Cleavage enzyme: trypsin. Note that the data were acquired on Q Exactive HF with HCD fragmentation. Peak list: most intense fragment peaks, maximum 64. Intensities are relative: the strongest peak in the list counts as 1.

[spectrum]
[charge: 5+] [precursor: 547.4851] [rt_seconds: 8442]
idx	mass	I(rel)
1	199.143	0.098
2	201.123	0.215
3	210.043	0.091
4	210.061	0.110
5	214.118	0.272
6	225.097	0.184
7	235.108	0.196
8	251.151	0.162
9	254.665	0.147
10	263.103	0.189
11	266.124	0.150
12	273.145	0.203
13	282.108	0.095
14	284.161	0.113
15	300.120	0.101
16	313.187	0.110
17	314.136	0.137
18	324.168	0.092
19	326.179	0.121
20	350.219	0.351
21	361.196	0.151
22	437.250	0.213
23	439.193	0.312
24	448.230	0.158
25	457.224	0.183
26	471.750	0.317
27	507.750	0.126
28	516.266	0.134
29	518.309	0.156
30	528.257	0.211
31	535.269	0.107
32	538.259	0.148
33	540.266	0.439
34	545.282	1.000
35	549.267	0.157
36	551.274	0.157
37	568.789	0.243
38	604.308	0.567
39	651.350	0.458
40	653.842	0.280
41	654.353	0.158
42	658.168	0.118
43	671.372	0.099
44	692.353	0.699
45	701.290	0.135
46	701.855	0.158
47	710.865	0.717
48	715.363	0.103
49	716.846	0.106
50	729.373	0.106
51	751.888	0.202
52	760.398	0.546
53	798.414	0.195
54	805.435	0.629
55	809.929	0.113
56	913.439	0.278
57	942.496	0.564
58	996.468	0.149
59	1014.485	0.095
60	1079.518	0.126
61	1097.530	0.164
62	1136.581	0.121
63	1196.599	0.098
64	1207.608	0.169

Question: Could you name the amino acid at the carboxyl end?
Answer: The residue is arginine (R).

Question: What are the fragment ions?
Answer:
361.196  y2 +WR
448.230  y3 +S
545.282  y4 +P
273.145  y4^2
692.353  y5 +F
805.435  y6 +L
942.496  y7 +H
471.750  y7^2
1136.581  y9 +GH
568.789  y9^2
1207.608  y10 +A
604.308  y10^2
653.842  y11^2 +V
710.865  y12^2 +N
760.398  y13^2 +V
809.929  y14^2 +V
350.219  b3 +IVH
437.250  b4 +S
651.350  b6 +VD
326.179  b6^2
798.414  b7 +F
913.439  b8 +D
457.224  b8^2
1014.485  b9 +T
507.750  b9^2
528.257  y4-NH3
701.855  y12-H2O^2
751.888  y13-NH3^2
518.309  b5-H2O
996.468  b9-H2O
1097.530  b10-H2O
549.267  b10-H2O^2
1196.599  b11-H2O
199.143  int VV
201.123  int TV
214.118  int VN
225.097  int HS
235.108  int DF-CO
251.151  int HL
263.103  int DF
266.124  int AGH
313.187  int VVN
324.168  int VHS
439.193  int HSVD

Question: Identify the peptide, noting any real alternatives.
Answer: {"IVHSVDFDTTVVNVAGHHLFPSWR": "confident"}

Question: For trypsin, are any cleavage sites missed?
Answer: Count: 0.

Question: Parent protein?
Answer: Fibronectin type-III domain-containing protein (cle-1, G5EGA4, Caenorhabditis elegans), residues 1040 to 1063; it is shared, with other genes numbering 1.

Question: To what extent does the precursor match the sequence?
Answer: Calculated m/z 547.4837 implies an error of +2.5 ppm.

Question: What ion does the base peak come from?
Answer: m/z 545.282, ion y4, the last 4 residues (PSWR), charge 1+.